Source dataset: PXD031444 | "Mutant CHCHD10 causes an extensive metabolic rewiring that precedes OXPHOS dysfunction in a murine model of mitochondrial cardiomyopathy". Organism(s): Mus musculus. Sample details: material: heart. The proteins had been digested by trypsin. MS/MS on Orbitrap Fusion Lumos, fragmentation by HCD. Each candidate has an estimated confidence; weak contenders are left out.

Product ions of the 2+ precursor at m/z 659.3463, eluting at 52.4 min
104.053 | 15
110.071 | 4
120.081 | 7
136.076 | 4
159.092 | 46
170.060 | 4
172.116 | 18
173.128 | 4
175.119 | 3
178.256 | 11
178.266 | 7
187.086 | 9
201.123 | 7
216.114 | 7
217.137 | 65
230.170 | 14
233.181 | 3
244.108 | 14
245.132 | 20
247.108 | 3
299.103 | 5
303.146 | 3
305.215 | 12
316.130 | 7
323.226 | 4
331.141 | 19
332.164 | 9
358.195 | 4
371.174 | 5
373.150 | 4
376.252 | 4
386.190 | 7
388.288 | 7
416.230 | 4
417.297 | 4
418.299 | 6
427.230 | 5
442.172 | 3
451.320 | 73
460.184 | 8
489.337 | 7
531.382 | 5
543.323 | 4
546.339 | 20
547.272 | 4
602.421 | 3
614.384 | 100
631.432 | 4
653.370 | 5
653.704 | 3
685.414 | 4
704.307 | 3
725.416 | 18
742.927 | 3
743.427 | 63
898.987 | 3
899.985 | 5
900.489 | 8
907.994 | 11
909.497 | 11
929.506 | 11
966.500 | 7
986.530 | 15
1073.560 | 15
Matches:
1) MLSGWEYK(+304.21): 0.99
Modifications: a TMTpro tag on K8
Share of listed intensity explained: 69%
Order taken from the database: M1-L2
Assignments: immonium M 104.053; immonium Y 136.076; immonium W 159.092; LS-CO internal 173.128; LS internal 201.123; GW-CO internal 216.114; a2 217.137; GW internal 244.108; b2 245.132; intact tag 305.215; WE internal 316.130; SGW internal 331.141; b3 332.164; b4-H2O 371.174; GWE internal 373.150; y1 451.320; SGWE internal 460.184; y2 614.384; b6 704.307; y3-H2O 725.416; y3 743.427; y4 929.506; y5 986.530; y6 1073.560